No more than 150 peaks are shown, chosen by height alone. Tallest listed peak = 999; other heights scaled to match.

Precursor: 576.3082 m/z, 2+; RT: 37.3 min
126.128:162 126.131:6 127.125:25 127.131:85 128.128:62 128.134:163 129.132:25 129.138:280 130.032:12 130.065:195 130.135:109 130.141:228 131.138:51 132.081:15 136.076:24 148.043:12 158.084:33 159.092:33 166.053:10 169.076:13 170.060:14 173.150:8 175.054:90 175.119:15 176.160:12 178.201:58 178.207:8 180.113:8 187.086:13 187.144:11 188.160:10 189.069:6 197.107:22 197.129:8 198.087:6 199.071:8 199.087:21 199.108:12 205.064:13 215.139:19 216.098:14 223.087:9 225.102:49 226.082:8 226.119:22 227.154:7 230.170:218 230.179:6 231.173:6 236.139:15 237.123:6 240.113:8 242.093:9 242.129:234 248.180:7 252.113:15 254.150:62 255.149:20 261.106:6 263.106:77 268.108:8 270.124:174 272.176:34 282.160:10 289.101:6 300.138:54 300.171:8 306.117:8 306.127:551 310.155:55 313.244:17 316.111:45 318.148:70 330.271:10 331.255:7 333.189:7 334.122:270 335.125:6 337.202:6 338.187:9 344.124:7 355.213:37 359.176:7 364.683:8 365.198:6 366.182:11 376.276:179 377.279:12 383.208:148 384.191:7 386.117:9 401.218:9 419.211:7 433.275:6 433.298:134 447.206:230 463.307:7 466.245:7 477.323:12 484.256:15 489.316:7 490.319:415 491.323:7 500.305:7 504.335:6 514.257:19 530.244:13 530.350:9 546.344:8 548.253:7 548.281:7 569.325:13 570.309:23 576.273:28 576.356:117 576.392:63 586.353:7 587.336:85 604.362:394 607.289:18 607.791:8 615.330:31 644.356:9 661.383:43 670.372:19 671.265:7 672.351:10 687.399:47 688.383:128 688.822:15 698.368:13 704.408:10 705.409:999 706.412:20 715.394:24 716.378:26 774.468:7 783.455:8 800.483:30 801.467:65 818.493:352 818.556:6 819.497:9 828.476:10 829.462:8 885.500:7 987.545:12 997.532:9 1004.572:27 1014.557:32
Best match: M[Oxidation]WITNGGK[TMT6plex] - 0.99
PTMs: oxidation on M1 and a TMT 6/10/11-plex tag on K8 | Chemical formula: C48[13C]4H83N12[15N]O14S | Bond coverage: 7 of 7 | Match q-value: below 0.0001 | Protein: Medium-chain specific acyl-CoA dehydrogenase, mitochondrial (Acadm, P45952) | Location: 190-197 | Protein's organism: Mus musculus
Assigned peaks:
y1 +K[TMT6plex]: 376.276
y2 +G: 433.298
y3 +G: 490.319
y4 +N: 604.362
y5 +T: 705.409
y6 +I: 818.493
y7 +W: 1004.572
b2 +M[Oxidation]W: 334.122
b3 +I: 447.206
b4 +T: 548.253
y4-H2O: 586.353
y4-NH3: 587.336
y5-H2O: 687.399
y5-NH3: 688.383
y6-H2O: 800.483
y6-NH3: 801.467
y7-NH3: 987.545
b2-CH4SO: 270.124
b2-H2O: 316.111
b3-CH4SO: 383.208
b4-CH4SO: 484.256
b4-H2O: 530.244
a2: 306.127
a3: 419.211
internal IT-CO: 187.144
internal IT-H2O: 197.129
internal TN-H2O: 198.087
internal IT: 215.139
internal TN: 216.098
internal WI-CO: 272.176
internal WI: 300.171
internal WIT: 401.218
immonium W: 159.092
tag ion: 230.170
reporter: 126.128
reporter: 126.131
reporter: 127.125
reporter: 127.131
reporter: 128.128
reporter: 128.134
reporter: 129.132
reporter: 129.138
reporter: 130.135
reporter: 130.141
reporter: 131.138
tag ion isotope: 231.173
b2 isotope: 335.125
y1 isotope: 377.279
y3 isotope: 491.323
y5 isotope: 706.412
y6 isotope: 819.497

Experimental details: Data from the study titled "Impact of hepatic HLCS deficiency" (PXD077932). Material from Mus musculus was analysed. The sample: run type: fraction series; material: liver; genotype: Hlcs floxed; time: 24 h fasted; tmt mix: eGFP-injected control and iCre-injected Hlcs liver knockout; fraction: 15. The protease used was trypsin. Note that the data were acquired on Orbitrap Fusion Lumos with HCD fragmentation.